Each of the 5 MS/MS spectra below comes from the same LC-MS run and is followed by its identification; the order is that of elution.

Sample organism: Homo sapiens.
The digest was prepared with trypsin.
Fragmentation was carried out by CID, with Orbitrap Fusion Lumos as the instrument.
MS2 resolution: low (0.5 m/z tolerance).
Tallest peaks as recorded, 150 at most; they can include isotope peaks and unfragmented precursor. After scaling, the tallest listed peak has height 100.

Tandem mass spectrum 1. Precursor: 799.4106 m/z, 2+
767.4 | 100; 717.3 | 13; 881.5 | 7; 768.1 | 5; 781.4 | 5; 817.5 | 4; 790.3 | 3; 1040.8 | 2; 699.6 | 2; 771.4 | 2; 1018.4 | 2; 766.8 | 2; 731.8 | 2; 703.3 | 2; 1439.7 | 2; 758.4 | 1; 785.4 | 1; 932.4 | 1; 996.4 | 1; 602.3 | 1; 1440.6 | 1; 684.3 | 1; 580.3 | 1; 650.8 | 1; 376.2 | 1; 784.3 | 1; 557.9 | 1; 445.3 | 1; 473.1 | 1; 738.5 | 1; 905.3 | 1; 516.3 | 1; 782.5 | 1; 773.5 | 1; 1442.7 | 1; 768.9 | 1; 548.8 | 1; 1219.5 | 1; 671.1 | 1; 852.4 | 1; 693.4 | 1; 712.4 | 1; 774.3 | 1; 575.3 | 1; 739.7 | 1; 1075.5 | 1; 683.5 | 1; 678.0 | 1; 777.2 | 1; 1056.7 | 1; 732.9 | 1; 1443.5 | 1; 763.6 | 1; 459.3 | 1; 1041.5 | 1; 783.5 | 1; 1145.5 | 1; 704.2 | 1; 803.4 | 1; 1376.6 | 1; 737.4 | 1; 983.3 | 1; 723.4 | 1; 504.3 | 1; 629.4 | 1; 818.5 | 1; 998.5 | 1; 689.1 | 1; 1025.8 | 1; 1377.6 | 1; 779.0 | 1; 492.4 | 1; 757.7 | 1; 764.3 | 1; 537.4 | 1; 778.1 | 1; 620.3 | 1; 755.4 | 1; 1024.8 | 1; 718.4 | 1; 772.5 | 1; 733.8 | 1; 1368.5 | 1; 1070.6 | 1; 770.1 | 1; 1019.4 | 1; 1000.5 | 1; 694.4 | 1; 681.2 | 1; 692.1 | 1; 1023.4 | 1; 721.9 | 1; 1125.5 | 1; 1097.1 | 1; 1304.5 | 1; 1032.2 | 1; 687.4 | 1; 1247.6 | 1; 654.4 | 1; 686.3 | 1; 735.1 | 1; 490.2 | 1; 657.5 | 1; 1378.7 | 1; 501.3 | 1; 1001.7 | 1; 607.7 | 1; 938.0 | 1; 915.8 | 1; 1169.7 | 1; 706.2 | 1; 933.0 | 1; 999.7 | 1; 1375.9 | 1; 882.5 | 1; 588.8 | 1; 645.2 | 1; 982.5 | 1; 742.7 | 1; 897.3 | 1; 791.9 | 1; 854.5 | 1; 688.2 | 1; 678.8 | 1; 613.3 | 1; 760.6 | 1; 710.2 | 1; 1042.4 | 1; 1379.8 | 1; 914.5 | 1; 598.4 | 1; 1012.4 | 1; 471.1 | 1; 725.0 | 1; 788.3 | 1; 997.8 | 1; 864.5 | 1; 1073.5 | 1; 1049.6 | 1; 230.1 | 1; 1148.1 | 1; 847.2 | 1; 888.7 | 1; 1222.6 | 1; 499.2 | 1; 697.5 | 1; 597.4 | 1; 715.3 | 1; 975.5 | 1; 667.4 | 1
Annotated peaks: 881.5 [y6]; 717.3 [b4]; 790.3 [p-18(2+)]; 718.4 [b4 13C]; 882.5 [y6 13C]
Best hit: [+229.1629]-GWEDGMLGM[+15.9949]K[+229.1629] (90%)
Mass error: +1.3 ppm
Species: Homo sapiens

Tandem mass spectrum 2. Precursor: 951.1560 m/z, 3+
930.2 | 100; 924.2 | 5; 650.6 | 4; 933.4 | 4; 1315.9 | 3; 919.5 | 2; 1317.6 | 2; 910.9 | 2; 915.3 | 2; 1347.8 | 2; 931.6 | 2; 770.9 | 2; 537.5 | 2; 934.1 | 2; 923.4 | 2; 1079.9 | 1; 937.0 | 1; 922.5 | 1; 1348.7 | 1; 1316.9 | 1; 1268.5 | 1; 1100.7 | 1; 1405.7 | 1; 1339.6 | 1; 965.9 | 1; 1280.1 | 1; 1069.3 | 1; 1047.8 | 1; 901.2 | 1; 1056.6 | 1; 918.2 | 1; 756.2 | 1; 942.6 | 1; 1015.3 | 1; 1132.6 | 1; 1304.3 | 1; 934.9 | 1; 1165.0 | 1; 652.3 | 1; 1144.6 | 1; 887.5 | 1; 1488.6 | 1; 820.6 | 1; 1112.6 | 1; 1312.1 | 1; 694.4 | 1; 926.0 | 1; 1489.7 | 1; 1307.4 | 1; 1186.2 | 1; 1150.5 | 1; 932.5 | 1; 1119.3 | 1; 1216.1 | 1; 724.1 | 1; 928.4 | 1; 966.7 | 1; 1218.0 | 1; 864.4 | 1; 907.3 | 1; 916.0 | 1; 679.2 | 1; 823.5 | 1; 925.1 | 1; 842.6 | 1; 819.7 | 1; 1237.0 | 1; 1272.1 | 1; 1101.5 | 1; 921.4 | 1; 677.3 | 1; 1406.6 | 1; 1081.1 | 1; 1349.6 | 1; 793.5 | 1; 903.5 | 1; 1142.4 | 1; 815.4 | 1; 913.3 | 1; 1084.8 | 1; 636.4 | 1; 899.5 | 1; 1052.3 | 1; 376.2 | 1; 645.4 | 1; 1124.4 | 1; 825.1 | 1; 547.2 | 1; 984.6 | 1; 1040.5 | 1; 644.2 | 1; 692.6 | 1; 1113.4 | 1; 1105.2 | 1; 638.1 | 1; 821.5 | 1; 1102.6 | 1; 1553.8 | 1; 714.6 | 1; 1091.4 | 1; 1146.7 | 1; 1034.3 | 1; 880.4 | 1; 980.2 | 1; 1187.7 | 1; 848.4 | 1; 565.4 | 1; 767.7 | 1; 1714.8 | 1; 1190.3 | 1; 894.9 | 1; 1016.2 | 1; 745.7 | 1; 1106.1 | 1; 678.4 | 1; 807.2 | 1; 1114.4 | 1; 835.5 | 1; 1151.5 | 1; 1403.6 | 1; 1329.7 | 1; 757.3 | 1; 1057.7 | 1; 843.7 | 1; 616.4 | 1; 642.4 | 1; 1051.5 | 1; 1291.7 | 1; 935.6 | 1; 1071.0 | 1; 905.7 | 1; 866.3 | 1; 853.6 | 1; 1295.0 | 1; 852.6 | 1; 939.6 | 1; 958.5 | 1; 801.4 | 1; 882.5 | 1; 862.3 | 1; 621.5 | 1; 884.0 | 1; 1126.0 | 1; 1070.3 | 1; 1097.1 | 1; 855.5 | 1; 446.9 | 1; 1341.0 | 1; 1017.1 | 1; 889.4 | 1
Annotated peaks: 650.6 [b10(2+)]
Best hit: [+229.1629]-STFSPAPRPEM[+15.9949]PGTVEVESTFLAR (90%)
Mass error: +1.3 ppm
Species: Homo sapiens

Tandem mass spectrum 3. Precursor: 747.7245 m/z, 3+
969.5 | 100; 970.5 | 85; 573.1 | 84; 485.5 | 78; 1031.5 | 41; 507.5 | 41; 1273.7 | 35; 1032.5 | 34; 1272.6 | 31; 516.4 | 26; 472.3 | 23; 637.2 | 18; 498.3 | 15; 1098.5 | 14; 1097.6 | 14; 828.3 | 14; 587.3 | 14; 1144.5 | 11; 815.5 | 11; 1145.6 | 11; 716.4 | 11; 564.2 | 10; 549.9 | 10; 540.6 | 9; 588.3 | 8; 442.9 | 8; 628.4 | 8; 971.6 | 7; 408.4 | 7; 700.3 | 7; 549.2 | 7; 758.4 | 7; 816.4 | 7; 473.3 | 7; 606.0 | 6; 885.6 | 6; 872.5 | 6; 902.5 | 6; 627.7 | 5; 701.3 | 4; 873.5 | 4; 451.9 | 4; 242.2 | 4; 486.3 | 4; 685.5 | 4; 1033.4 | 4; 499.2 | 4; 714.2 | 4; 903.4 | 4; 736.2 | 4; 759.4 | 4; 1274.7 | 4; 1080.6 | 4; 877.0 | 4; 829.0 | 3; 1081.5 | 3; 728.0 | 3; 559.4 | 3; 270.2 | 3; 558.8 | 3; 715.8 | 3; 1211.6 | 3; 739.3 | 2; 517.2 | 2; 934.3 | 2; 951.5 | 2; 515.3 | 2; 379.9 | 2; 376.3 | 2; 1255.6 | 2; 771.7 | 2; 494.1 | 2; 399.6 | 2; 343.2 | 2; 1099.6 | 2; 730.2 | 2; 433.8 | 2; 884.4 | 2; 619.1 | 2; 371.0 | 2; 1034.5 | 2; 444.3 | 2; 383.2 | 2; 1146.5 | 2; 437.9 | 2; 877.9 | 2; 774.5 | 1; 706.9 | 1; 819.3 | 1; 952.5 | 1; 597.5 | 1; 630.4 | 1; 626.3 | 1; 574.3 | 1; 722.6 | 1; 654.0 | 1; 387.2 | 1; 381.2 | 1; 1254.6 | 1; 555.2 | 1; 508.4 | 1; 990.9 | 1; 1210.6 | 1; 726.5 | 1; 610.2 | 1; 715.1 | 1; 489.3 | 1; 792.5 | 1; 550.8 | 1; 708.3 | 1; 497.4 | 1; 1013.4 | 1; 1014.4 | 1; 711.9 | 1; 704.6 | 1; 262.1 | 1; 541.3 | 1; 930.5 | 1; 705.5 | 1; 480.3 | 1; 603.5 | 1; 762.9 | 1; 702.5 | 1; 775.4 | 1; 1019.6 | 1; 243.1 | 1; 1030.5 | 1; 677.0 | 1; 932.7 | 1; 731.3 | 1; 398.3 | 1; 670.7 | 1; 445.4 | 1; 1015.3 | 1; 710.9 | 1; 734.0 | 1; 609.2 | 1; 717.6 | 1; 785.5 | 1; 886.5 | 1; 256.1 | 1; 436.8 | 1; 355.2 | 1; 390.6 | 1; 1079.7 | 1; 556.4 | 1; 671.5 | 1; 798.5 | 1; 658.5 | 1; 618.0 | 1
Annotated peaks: 472.3 [y4]; 587.3 [y5 +D]; 700.3 [y6 +L]; 872.5 [y8 +GD]; 969.5 [y9 +P]; 485.5 [y9(2+)]; 1097.6 [y10 +Q]; 549.2 [y10(2+)]; 606.0 [y11(2+) +I]; 758.4 [b5]; 902.5 [b7 +GS]; 1031.5 [b8 +E]; 516.4 [b8(2+)]; 1144.5 [b9 +I]; 573.1 [b9(2+)]; 1272.6 [b10 +Q]; 637.2 [b10(2+)]; 685.5 [b11(2+) +P]; 828.3 [b14(2+) +GDL]; 951.5 [y9-18]; 1255.6 [b10-17]; 540.6 [y10-18(2+) or y10-17(2+)]; 815.5 [b6 or y7]; 473.3 [y4 13C]; 759.4 [b5 13C]; 903.4 [b7 13C]; 952.5 [y9-18 13C]; 1032.5 [b8 13C]
Best hit: [+229.1629]-LTEGQGSEIQPGDLDPLSR (99%)
Mass error: +1.3 ppm
Species: Homo sapiens

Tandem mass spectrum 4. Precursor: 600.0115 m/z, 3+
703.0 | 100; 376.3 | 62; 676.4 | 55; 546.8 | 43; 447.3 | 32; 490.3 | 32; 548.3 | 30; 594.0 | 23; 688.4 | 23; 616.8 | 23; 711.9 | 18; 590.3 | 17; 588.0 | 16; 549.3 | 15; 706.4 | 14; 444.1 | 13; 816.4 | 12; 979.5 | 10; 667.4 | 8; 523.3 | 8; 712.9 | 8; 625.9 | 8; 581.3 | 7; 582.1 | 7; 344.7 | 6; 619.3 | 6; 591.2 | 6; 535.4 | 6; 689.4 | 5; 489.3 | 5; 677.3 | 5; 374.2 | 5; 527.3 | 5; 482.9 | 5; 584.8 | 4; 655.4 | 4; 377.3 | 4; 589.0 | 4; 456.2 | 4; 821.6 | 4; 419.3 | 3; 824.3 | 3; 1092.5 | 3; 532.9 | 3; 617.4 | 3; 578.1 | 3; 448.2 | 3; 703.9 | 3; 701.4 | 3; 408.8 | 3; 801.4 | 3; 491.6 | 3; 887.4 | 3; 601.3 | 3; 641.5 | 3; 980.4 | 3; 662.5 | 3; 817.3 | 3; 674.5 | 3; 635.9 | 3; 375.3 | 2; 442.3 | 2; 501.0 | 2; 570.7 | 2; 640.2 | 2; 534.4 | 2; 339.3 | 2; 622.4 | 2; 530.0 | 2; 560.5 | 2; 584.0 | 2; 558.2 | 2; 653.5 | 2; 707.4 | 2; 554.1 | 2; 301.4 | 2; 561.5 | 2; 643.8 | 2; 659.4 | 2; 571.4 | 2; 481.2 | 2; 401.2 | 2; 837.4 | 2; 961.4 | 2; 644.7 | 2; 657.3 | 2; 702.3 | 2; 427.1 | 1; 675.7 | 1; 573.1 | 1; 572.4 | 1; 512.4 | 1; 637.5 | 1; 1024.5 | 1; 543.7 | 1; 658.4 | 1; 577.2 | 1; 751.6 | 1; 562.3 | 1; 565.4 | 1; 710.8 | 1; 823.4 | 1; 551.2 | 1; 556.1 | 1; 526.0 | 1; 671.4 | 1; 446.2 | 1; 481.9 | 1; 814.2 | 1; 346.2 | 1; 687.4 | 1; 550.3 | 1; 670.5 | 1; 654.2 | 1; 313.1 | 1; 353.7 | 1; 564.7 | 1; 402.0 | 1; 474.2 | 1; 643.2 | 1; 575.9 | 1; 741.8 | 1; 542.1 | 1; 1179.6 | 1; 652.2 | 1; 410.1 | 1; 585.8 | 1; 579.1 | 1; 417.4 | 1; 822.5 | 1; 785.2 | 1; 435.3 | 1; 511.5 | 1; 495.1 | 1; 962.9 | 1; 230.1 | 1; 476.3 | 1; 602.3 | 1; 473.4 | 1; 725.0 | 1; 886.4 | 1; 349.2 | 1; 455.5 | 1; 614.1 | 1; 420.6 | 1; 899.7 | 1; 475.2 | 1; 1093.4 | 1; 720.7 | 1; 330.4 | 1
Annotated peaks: 376.3 [y1 +K[+229.1629]]; 447.3 [y2 +A]; 548.3 [y3 +T]; 619.3 [y4 +A]; 706.4 [y5 +S]; 688.4 [b4]; 816.4 [b5 +Q]; 979.5 [b6 +Y]; 1092.5 [b7 +I]; 546.8 [b7(2+)]; 590.3 [b8(2+) +S]; 625.9 [b9(2+) +A]; 676.4 [b10(2+) +T]; 801.4 [y6-18]; 616.8 [b9-18(2+)]; 667.4 [b10-18(2+)]; 703.0 [b11-18(2+)]; 490.3 [b6(2+) or b2]; 594.0 [p-18(3+)]; 377.3 [y1 13C]; 448.2 [y2 13C]; 707.4 [y5 13C]; 817.3 [b5 13C]; 980.4 [b6 13C]; 1093.4 [b7 13C]
Best hit: [+229.1629]-EMVVQYISATAK[+229.1629] (99%)
Mass error: +0.8 ppm
Species: Homo sapiens

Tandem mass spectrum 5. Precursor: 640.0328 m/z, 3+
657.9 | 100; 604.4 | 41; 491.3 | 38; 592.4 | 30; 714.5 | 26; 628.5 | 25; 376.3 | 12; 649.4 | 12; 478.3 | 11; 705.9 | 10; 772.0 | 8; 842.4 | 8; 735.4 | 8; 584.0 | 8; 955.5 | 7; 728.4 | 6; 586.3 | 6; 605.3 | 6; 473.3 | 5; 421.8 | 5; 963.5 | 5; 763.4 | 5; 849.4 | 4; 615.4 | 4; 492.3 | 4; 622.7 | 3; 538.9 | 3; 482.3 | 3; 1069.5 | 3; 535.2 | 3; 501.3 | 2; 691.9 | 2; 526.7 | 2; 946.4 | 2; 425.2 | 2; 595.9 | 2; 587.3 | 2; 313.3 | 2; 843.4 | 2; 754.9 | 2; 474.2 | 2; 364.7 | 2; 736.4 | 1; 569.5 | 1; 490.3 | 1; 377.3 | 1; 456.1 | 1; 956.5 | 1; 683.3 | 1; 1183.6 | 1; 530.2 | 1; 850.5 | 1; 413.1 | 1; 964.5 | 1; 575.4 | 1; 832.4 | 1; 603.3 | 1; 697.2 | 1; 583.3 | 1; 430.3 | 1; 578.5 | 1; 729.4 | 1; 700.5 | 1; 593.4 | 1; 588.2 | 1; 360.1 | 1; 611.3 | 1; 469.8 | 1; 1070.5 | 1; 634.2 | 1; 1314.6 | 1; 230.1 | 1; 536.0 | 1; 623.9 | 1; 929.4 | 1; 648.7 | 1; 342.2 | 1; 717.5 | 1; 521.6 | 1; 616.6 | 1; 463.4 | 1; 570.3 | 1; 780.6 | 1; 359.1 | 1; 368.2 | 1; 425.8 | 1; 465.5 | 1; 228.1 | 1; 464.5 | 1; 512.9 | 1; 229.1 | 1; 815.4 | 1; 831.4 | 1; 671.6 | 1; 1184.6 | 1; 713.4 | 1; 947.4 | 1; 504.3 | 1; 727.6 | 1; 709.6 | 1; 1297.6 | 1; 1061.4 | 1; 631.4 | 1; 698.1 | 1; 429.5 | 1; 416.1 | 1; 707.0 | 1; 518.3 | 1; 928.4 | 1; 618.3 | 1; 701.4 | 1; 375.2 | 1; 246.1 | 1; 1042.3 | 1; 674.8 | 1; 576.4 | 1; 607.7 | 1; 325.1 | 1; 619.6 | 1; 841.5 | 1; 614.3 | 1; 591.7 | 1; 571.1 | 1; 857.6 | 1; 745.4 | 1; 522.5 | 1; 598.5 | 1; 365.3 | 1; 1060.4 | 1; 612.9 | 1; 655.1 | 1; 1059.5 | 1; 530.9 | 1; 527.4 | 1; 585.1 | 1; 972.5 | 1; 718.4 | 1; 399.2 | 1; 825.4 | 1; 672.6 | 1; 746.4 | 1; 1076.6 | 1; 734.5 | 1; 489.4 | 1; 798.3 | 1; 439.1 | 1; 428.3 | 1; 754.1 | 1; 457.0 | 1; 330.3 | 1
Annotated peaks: 376.3 [y1 +K[+229.1629]]; 491.3 [y2 +D]; 604.4 [y3 +L]; 735.4 [y4 +M]; 849.4 [y5 +N]; 963.5 [y6 +N]; 482.3 [y6(2+)]; 538.9 [y7(2+) +L]; 501.3 [b3 +[+229.1629]-SLA]; 615.4 [b4 +N]; 728.4 [b5 +L]; 842.4 [b6 +N]; 421.8 [b6(2+)]; 955.5 [b7 +L]; 478.3 [b7(2+)]; 1069.5 [b8 +N]; 535.2 [b8(2+)]; 592.4 [b9(2+) +N]; 657.9 [b10(2+) +M]; 714.5 [b11(2+) +L]; 772.0 [b12(2+) +D]; 586.3 [y3-18]; 946.4 [y6-17]; 377.3 [y1 13C]; 492.3 [y2 13C]; 587.3 [y3-18 13C]; 605.3 [y3 13C]; 729.4 [b5 13C]; 736.4 [y4 13C]; 843.4 [b6 13C]; 850.5 [y5 13C]; 947.4 [y6-17 13C]; 956.5 [b7 13C]; 964.5 [y6 13C]; 1070.5 [b8 13C]
Best hit: [+229.1629]-SLANLNLNNMLDK[+229.1629] (99%)
Mass error: +0.3 ppm
Species: Homo sapiens